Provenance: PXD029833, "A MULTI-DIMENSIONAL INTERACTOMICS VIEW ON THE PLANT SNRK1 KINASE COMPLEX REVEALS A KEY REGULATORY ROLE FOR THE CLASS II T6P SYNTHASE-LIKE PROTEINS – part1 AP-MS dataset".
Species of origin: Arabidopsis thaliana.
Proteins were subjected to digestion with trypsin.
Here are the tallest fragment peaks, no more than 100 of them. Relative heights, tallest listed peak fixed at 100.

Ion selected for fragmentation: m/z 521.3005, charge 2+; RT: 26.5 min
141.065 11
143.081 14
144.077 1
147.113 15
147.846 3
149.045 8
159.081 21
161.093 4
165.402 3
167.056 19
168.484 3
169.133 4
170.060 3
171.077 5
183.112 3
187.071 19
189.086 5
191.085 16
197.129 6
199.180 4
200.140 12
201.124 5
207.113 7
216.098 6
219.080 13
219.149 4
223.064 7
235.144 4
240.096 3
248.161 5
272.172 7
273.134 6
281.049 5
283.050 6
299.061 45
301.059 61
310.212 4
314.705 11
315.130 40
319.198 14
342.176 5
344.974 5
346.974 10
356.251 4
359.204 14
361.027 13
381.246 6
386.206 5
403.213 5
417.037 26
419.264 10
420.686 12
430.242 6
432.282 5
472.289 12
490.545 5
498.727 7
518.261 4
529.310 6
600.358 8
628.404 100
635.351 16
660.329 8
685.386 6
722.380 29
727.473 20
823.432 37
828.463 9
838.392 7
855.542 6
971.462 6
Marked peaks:
y1 147.113
y2 248.161
y3 319.198
y4 432.282
y6 628.404
y6^2 314.705
y7 727.473
b2 187.071
b3 315.130
y8-H2O^2 419.264
internal PVI 310.212
Proposed peptides: {"GEQVPVIATK": "99%"}
Calculated monoisotopic mass: 1040.5866 Da; Intensity explained: 29%; Backbone bonds with an ion: 7 of 9; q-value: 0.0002; Measured neutral mass: 1040.586 Da; Order taken from the database: G1-E2, P5-V6